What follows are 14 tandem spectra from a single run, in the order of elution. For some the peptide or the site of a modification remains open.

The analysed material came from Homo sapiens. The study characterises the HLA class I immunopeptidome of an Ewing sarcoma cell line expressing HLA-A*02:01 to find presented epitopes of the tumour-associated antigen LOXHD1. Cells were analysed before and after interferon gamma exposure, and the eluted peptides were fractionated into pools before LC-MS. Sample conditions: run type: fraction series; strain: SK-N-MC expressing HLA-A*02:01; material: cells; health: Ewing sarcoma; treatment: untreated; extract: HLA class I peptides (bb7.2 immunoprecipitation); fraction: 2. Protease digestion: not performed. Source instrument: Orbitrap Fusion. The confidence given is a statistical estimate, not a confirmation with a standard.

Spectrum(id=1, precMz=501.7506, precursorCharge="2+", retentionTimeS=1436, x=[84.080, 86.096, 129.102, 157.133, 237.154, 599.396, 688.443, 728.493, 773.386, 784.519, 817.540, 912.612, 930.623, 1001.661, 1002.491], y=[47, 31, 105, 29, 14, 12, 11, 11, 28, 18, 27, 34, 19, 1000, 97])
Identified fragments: precursor (1002.491), K-NH3 immonium (84.080), y7 (773.386)
Peptide: TQGPKPEM[Oxidation]V, 0.60

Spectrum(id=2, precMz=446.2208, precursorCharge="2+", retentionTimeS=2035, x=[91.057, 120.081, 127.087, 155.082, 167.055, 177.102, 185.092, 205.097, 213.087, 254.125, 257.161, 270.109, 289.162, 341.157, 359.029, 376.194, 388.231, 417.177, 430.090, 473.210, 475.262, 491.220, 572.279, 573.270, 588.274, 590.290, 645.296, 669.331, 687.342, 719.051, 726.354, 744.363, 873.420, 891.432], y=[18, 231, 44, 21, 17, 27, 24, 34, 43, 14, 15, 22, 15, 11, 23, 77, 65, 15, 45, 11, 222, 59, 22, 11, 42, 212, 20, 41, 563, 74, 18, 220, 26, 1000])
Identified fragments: precursor (891.432), y7 (687.342), F immonium (120.081), y5 (475.262), y8 (744.363), y6 (590.290), y4 (388.231), int GP-CO (127.087), int PD (213.087), y7-H2O (669.331), b2 (205.097), a2 (177.102), int PD-CO (185.092), y6-H2O (572.279), int GPD (270.109), int GP (155.082), y8-H2O (726.354), y2-NH3 (257.161), b4 (417.177)
Peptide: FGPDSGGRV, 0.99

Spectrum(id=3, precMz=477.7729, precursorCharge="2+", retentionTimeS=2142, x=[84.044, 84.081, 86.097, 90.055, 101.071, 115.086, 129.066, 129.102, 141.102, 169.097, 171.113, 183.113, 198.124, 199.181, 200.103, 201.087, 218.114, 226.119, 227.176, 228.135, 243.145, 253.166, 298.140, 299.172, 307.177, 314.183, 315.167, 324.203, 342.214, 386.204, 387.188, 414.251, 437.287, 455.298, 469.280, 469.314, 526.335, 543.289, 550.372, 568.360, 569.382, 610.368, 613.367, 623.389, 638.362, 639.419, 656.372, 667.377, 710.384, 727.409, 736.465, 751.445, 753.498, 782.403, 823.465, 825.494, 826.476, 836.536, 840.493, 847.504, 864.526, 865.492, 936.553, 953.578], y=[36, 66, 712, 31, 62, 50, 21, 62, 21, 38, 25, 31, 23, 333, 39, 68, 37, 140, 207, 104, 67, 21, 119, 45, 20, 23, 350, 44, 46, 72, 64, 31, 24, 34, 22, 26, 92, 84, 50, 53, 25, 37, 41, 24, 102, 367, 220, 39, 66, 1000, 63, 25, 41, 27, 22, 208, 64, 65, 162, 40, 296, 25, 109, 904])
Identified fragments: y7 (727.409), L/I immonium (86.097), y6 (656.372), int PAE (298.140), b3 (228.135), y6-H2O (638.362), y5 (543.289), y2-H2O (201.087), y7-NH3 (710.384), y4 (387.188), y8 (826.476), a2 (101.071), b6 (568.360), b4 (299.172), b7-H2O(2+) (324.203), E-H2O immonium (84.044), y1 (90.055), b9 (865.492), b2 (129.066)
Peptide: GAVALRPAEA, 0.99
Looks chimeric with: ILNKVAPQA [z=2] - y2 (218.114), b2 (227.176), y3 (315.167), y4 (386.204), b4 (469.314), y6 (613.367), b6 (639.419), y8 (840.493), b8 (864.526)

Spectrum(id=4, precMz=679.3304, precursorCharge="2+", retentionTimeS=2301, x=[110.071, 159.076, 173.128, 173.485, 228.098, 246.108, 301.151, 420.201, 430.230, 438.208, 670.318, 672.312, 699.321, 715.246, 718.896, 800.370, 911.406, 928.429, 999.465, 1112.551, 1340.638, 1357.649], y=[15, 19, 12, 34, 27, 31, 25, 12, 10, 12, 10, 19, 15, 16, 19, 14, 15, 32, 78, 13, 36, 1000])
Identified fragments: precursor (1357.649), y9 (999.465), y8 (928.429), b3 (246.108), b3-H2O (228.098), y3 (301.151), y6 (672.312), b2 (159.076), y8-NH3 (911.406), H immonium (110.071), y7 (800.370), y10 (1112.551), y4-H2O (420.201), y4 (438.208), b5 (430.230), precursor-H2O(2+) (670.318)
Peptide: TGSLAQQYAHPNA, 0.99

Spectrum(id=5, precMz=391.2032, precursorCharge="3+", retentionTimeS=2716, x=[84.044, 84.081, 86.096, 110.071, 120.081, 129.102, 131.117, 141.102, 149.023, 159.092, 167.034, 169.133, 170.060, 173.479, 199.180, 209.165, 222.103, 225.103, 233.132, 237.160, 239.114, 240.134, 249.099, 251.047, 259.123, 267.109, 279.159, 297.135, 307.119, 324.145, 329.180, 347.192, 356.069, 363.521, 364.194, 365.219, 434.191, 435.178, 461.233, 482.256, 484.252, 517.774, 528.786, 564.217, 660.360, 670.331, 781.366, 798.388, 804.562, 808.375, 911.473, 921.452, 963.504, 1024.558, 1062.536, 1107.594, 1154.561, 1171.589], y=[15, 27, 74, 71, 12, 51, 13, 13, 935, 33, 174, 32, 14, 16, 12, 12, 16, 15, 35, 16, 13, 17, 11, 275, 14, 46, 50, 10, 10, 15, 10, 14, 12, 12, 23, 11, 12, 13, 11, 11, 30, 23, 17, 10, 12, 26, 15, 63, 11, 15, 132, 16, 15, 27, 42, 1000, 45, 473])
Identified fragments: precursor (1171.589), y7 (911.473), L/I immonium (86.096), H immonium (110.071), y6 (798.388), a2 (233.132), W immonium (159.092), y4 (484.252), K-NH3 immonium (84.081), y8 (1024.558), y5 (670.331), E-H2O immonium (84.044), y6-NH3 (781.366), b6-NH3 (808.375), y3 (347.192), y3-H2O (329.180)
Peptide: M[Oxidation]LLQWHEKA, 0.90

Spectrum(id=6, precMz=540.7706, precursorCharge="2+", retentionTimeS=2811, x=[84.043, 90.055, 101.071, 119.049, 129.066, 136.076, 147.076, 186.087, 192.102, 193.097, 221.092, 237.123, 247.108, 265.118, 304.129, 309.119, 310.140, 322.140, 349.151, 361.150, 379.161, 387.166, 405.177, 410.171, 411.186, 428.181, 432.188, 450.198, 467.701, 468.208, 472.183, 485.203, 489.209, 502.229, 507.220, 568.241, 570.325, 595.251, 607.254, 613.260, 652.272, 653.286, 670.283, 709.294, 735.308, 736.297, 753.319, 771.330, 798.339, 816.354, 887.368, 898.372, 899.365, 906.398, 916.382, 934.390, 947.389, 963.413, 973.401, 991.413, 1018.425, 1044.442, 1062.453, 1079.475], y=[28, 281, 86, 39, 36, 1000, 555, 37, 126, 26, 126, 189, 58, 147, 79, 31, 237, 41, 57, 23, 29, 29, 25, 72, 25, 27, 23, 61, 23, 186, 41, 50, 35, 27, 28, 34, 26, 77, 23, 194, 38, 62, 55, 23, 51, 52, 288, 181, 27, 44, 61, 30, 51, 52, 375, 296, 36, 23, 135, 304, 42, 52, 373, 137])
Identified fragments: Y immonium (136.076), y2 (147.076), y1 (90.055), y3 (310.140), Q immonium (101.071), y2-H2O (129.066), y4-H2O (379.161), Q-NH3 immonium (84.043), b5 (570.325)
Peptide: VQTQLNSYGA, 0.90
Looks chimeric with: YTYGQGTYGA [z=2] - b2 (265.118), y4 (411.186), b3 (428.181), y5 (468.208), b4 (485.203), b5 (613.260), y7 (653.286), b6 (670.283), b7 (771.330), y8 (816.354), b8 (934.390), b9 (991.413)

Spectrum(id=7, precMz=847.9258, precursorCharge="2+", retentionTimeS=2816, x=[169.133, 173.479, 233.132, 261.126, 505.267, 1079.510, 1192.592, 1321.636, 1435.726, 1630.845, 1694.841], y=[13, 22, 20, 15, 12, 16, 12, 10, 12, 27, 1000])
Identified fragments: precursor (1694.841), a2 (233.132), y9 (1079.510), b2 (261.126), y10 (1192.592), y11 (1321.636)
Peptide: M[Oxidation]LLELSEEHKEHLA, 0.90

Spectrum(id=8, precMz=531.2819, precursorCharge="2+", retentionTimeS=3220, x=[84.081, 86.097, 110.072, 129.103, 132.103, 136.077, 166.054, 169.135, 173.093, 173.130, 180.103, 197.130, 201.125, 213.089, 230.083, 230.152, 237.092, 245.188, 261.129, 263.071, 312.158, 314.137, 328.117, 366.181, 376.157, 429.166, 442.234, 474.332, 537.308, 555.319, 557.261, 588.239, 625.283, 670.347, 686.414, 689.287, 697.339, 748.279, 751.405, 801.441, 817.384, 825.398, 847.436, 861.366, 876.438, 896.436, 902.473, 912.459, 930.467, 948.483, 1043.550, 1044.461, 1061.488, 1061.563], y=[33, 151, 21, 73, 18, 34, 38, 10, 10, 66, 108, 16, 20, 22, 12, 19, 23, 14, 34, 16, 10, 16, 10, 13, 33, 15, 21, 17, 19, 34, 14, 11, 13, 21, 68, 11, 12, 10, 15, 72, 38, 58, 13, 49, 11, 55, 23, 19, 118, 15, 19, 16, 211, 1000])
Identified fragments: precursor (1061.563), L/I immonium (86.097), b8 (930.467), y7 (801.441), y6 (686.414), b7 (817.384), b2 (261.129), int PDTKL (555.319), b3 (376.157), K-NH3 immonium (84.081), a8 (902.473), int PDTK (442.234), b8-H2O (912.459), y1 (132.103), y4 (474.332), b2-CH4SO (197.130), int PDT (314.137), int DPDT (429.166), y8 (948.483), y2 (245.188), b6-CH4SO (625.283), b5 (588.239), b6 (689.287), int DPD (328.117), b3-CH4SO (312.158)
Peptide: LM[Oxidation]DPDTKLI, 0.99

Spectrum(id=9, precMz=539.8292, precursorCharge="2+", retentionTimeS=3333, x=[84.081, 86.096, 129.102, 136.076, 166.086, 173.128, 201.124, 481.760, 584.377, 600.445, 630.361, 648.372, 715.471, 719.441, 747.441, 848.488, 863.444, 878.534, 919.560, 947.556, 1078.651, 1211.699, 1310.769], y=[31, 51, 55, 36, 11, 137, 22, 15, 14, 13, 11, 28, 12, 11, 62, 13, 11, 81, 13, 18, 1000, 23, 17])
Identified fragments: precursor (1078.651), a2 (173.128), y7 (878.534), L/I immonium (86.096), Y immonium (136.076), K-NH3 immonium (84.081), b2 (201.124), b8 (947.556), a8 (919.560), y5 (600.445), b7 (848.488), y6 (715.471)
Peptide: SIYDKKLVL, 0.99

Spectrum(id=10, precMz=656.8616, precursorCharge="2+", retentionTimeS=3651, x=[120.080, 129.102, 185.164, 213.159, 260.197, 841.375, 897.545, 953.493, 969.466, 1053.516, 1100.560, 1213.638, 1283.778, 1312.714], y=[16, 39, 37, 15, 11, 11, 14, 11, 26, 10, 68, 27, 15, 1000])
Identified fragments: precursor (1312.714), y9 (1100.560), a2 (185.164), y10 (1213.638), F immonium (120.080), b2 (213.159), y8 (953.493), y2 (260.197), b9 (1053.516)
Peptide: VLFDKATYDKL, 0.90

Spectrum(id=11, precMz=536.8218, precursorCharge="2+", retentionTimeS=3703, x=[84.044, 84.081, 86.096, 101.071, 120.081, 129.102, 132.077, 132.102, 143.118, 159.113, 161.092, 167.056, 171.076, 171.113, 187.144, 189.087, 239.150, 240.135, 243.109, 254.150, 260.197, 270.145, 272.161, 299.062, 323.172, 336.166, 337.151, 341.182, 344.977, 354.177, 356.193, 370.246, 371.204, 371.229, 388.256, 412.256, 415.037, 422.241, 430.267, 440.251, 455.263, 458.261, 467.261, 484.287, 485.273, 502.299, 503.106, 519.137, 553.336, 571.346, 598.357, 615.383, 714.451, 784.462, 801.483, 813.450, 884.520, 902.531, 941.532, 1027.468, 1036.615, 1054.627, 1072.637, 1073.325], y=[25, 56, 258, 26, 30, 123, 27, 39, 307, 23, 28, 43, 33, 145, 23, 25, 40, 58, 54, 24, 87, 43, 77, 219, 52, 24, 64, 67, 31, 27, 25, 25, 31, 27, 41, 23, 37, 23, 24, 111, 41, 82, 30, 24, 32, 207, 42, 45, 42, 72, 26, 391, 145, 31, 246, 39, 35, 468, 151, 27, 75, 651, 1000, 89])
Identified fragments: precursor (1072.637), y8 (902.531), y5 (615.383), a2 (143.118), L/I immonium (86.096), y7 (801.483), y4 (502.299), b2 (171.113), y6 (714.451), b5-H2O (440.251), y2 (260.197), b5 (458.261), b3 (272.161), b6 (571.346), b4-H2O (341.182), K-NH3 immonium (84.081), int NQ (243.109), b6-H2O (553.336), int VINQ (455.263), y3 (388.256), y1 (132.102), b8 (813.450), y8-H2O (884.520), int TS-H2O (171.076), y4-NH3 (485.273), y7-NH3 (784.462), int NQK (371.204), int TS-CO (161.092), y3-NH3 (371.229), y5-NH3 (598.357), Q immonium (101.071), Q-NH3 immonium (84.044), y3-H2O (370.246), int TS (189.087), int INQ (356.193), b3-H2O (254.150), a5 (430.267), y4-H2O (484.287)
Peptide: GLTSVINQKL, 0.99

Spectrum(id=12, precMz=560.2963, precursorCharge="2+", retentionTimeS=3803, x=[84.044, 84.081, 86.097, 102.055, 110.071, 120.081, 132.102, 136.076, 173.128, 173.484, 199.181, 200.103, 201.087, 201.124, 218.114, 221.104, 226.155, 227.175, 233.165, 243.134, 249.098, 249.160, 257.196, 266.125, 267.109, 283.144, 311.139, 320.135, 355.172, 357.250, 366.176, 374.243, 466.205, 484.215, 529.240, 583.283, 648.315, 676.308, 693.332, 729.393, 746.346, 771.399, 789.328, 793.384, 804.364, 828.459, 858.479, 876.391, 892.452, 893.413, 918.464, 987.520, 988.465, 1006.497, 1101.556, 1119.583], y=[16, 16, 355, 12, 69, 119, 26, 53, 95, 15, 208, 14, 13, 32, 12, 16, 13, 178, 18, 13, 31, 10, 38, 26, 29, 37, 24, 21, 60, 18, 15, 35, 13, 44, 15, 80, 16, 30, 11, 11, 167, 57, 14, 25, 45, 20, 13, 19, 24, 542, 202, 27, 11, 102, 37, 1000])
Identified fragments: precursor (1119.583), y7 (893.413), L/I immonium (86.097), a2 (199.181), b2 (227.175), y6 (746.346), F immonium (120.081), y8 (1006.497), y5 (583.283), H immonium (110.071), y3 (355.172), Y immonium (136.076), y4 (484.215), int FY-CO (283.144), b3 (374.243), int EH-H2O (249.098), int EH (267.109), int HQ (266.125), int FY (311.139), y7-NH3 (876.391), E-H2O immonium (84.044), int VEH (366.176), int YVEH (529.240), y2-H2O (200.103), y2-NH3 (201.087), y4-H2O (466.205), y2 (218.114), E immonium (102.055)
Peptide: ILFYVEHQA, 0.99

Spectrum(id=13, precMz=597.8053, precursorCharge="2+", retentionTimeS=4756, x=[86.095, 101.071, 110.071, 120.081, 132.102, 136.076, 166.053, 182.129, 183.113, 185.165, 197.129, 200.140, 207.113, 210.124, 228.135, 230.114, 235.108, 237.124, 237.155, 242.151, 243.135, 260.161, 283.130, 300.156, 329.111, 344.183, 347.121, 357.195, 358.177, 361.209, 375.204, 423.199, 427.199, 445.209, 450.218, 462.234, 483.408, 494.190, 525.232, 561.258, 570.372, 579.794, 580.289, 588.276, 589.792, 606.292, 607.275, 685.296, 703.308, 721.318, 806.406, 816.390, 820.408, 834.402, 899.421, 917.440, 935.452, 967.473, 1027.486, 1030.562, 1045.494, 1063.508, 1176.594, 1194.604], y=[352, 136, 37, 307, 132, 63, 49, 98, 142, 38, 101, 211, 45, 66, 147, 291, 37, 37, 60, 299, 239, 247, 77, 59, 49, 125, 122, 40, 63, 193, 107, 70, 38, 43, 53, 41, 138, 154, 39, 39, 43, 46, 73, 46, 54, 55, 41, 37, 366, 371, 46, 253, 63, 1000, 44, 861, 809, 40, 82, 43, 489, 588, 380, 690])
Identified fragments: b8 (834.402), b9-H2O (917.440), b9 (935.452), precursor (1194.604), b10 (1063.508), b10-H2O (1045.494), b7 (721.318), b7-H2O (703.308), L/I immonium (86.095), F immonium (120.081), y2-H2O (242.151), int TQ (230.114), b8-H2O (816.390), y2 (260.161), y2-NH3 (243.135), a2 (200.140), y3 (361.209), b2 (228.135), a1 (101.071), y1 (132.102), y3-NH3 (344.183), int SGSD (347.121), b3 (375.204), b2-H2O (210.124), b3-NH3 (358.177), y8 (820.408), b6 (606.292), b6-H2O (588.276), a8 (806.406), int FS-CO (207.113), b4-NH3 (445.209), b4 (462.234), b3-H2O (357.195), y9 (967.473), int FS (235.108)
Peptide: QVFSGSDITQL, 0.99

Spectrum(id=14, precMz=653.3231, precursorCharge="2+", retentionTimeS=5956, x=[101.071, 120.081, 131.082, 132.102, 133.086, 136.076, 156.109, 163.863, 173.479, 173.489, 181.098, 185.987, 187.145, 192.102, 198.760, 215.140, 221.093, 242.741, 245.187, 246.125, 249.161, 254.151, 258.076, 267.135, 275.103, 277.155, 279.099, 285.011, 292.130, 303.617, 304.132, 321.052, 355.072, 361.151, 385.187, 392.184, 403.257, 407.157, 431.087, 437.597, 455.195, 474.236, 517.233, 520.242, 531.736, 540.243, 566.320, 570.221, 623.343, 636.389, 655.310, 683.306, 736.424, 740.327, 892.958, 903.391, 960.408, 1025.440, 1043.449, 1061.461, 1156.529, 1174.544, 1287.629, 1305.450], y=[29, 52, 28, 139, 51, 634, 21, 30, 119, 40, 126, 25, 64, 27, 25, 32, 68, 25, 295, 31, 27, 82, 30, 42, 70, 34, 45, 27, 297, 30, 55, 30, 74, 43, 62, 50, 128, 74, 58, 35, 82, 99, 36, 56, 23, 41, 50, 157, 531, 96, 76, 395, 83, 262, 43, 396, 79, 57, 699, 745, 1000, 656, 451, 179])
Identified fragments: b10-H2O (1156.529), b9 (1061.461), b9-H2O (1043.449), b10 (1174.544), Y immonium (136.076), y6 (623.343), b7 (903.391), b5 (683.306), b2 (292.130), y2 (245.187), b6 (740.327), b4 (570.221), y1 (132.102), y4 (403.257), y7 (736.424), b3 (455.195), b8 (960.408), a5 (655.310), int QYD (407.157), b2-NH3 (275.103), int GY (221.093), int TL-CO (187.145), int QYDL (520.242), y5 (566.320), int YDL (392.184), int YD (279.099), int TL (215.140), Q immonium (101.071)
Peptide: YQYDLGYGTLL, 0.99